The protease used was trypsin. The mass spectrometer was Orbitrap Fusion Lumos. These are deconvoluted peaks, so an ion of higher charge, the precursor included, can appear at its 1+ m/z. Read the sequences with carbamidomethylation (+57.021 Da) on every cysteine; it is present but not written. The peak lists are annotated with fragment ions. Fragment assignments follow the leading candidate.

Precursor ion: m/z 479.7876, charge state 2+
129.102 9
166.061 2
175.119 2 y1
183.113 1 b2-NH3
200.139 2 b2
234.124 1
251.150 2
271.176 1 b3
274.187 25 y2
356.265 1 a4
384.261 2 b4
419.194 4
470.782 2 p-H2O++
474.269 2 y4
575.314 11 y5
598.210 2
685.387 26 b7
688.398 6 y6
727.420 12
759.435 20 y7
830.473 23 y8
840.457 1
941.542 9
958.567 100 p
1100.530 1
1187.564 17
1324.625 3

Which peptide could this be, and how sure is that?
KAAITAEVR - 99%

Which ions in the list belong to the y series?
y1, y2, y4, y5, y6, y7 and y8.

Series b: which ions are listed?
b2, b3, b4 and b7.

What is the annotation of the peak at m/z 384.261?
The peak at m/z 384.261 is b4: the first 4 residues (KAAI), charge 1+.

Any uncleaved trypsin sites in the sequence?
Cleavage did not occur after K1; the total is 1.